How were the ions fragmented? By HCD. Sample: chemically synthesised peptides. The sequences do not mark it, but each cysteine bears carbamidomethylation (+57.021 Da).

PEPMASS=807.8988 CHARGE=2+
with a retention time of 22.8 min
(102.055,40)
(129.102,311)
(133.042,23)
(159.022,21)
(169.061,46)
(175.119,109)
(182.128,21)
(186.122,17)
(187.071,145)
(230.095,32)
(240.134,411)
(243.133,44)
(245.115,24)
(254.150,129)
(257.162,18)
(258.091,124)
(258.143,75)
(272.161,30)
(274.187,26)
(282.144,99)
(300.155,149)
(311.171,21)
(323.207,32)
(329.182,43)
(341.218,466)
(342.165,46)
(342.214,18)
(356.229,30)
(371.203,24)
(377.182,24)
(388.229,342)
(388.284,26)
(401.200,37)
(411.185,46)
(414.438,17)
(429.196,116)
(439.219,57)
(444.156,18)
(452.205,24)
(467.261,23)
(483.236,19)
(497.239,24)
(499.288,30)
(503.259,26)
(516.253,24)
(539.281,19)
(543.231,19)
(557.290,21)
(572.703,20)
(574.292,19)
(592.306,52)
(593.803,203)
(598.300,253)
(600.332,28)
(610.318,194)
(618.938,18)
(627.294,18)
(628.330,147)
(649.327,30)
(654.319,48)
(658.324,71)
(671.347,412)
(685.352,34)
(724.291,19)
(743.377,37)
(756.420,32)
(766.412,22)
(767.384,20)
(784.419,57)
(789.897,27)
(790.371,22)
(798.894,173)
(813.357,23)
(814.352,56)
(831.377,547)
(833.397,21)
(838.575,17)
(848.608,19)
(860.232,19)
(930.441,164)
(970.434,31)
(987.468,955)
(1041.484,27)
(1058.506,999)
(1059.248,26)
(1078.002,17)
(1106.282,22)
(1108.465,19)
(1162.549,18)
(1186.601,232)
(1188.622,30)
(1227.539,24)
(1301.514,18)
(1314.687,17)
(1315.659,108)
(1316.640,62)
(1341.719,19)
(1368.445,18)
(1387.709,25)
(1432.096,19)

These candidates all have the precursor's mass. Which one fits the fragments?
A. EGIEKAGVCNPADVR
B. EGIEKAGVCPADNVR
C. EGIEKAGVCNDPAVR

B

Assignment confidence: 99%
Peak annotations:
102.055: a(1)
133.042: imm(C(cam))
169.061: b(2)-H2O
175.119: y(1)
187.071: b(2)
230.095: int CP-CO
240.134: int EK-H2O
243.133: int IE
257.162: y(2)-NH3
258.091: int CP
258.143: int EK
272.161: a(3)
274.187: y(2)
282.144: b(3)-H2O
300.155: b(3)
311.171: int EKA-H2O
329.182: int EKA
356.229: int KAGV
371.203: y(3)-NH3
388.229: y(3)
401.200: a(4)
411.185: b(4)-H2O
429.196: b(4)
444.156: int CPAD
497.239: int PADNV
503.259: y(4)
539.281: b(5)-H2O
557.290: b(5)
574.292: y(5)
593.803: y(11)++
600.332: a(6)
610.318: b(6)-H2O
628.330: b(6)
654.319: y(6)-NH3
658.324: y(12)++
671.347: y(6)
685.352: b(7)
743.377: y(14)++
756.420: a(8)
766.412: b(8)-H2O
784.419: b(8)
798.894: parent-H2O++
814.352: y(7)-NH3
831.377: y(7)
930.441: y(8)
970.434: y(9)-NH3
987.468: y(9)
1058.506: y(10)
1186.601: y(11)